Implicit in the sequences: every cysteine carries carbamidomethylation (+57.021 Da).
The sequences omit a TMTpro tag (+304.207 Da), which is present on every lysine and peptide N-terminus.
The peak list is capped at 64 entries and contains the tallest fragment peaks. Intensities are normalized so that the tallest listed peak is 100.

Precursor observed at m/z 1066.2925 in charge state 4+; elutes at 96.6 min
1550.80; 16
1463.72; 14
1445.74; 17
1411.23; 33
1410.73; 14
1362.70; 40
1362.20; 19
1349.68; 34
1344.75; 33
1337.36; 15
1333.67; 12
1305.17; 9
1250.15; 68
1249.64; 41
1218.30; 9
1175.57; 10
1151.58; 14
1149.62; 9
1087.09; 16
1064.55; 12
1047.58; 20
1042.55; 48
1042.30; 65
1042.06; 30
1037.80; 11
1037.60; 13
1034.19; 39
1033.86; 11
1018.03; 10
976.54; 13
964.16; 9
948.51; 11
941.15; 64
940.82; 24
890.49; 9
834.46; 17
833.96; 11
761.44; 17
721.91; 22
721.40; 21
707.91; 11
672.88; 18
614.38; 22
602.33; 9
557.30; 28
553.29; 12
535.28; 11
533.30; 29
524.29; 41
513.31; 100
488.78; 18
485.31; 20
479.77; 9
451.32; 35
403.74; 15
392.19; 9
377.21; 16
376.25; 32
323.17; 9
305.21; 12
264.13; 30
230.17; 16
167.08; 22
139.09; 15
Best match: AHPPVTS[Phospho]APLSPPQPNDLYKNPTSSSEFYK (prob. 65%) or AHPPVT[Phospho]SAPLSPPQPNDLYKNPTSSSEFYK (prob. 30%) or AHPPVTSAPLS[Phospho]PPQPNDLYKNPTSSSEFYK (prob. 5%)
Species: Homo sapiens
Measured neutral mass: 4261.141 Da
Annotation for the leading candidate: 513.31 is b(2), 1250.15 is y(16)^2 M+1, 941.15 is y(19)^3 M+1, 524.29 is b(8)-H3PO4^2, 1249.64 is y(16)^2, 1362.70 is y(18)^2 M+1, 451.32 is y(1), 1349.68 is y(9), 1411.23 is y(19)^2 M+1, 1344.75 is b(11)-H3PO4, 376.25 is b(1), 940.82 is y(19)^3, 614.38 is y(2), 721.91 is b(12)-H3PO4^2 M+1, 721.40 is b(12)-H3PO4^2, 485.31 is a(2), 1047.58 is b(8)-H3PO4, 1362.20 is y(18)^2, 488.78 is b(7)-H3PO4^2, 672.88 is b(11)-H3PO4^2, 834.46 is b(14)-H3PO4^2 M+1, 761.44 is y(3), 1550.80 is y(22)-NH3^2, 403.74 is b(5)^2, 1463.72 is y(10), 1410.73 is y(19)^2, 1151.58 is y(7), 976.54 is b(7)-H3PO4, 305.21 is cleaved tag, 1064.55 is y(6), 948.51 is y(11)^2, 833.96 is b(14)-H3PO4^2, 1175.57 is b(19)-NH3^2, 1305.17 is y(17)-NH3^2, 323.17 is internal PPQ, 890.49 is y(4)

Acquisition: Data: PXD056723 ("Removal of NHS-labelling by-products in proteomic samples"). Species in the dataset: Homo sapiens and Bos taurus. The sample: strain: Expi293; material: cell line tryptic peptides; treatment: pooled quench conditions; extract: phosphopeptide enriched (Zr IMAC); pooled channels: Tris, hydroxylamine, methylamine quench. Proteolytic enzyme: trypsin. The instrument was Orbitrap Ascend, and the fragmentation method was HCD.